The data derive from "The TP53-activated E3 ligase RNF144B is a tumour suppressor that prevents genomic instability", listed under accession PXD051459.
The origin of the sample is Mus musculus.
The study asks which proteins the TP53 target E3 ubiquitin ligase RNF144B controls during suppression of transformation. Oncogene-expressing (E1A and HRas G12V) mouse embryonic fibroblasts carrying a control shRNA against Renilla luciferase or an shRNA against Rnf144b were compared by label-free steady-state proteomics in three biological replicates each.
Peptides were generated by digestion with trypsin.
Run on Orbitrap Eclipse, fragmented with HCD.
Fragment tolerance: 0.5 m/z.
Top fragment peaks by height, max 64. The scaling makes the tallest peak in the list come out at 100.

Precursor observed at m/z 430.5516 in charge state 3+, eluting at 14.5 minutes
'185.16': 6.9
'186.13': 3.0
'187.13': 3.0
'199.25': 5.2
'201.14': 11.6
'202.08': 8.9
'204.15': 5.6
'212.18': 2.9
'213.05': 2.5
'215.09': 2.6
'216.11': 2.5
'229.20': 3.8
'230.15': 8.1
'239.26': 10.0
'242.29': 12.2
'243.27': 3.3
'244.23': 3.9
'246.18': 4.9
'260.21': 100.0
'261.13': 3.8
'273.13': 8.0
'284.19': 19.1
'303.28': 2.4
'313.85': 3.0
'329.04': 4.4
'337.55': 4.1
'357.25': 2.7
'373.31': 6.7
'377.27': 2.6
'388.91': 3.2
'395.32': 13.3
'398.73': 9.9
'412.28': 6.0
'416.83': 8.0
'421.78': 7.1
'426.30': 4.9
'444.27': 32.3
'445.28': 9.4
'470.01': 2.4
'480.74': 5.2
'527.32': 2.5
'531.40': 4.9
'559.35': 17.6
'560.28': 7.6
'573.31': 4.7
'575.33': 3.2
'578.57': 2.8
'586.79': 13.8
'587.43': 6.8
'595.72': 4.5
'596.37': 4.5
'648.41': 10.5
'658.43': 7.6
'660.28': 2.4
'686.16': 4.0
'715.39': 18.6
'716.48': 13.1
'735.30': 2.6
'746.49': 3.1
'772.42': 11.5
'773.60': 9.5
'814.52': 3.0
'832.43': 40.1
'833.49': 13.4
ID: VETKPC[Carbamidomethyl]GEELK
Chance of being right: 0.99
Other candidates: none found
PTMs: carbamidomethylation on C6 | Cleavages seen: 7 of 10 | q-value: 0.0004 | Protein: RNA 3'-terminal phosphate cyclase-like protein (Rcl1, Q9JJT0) | Residues: 341-351 | Precursor neutral mass: 1288.633 Da
Peaks accounted for: 201.14 -> a2; 229.20 -> b2; 242.29 -> y2-18; 260.21 -> y2; 416.83 -> y7^2+; 480.74 -> y8^2+; 531.40 -> y9^2+; 575.33 -> y5; 586.79 -> y10-18^2+; 715.39 -> b6; 735.30 -> y6; 772.42 -> b7; 832.43 -> y7; 833.49 -> y7 iso1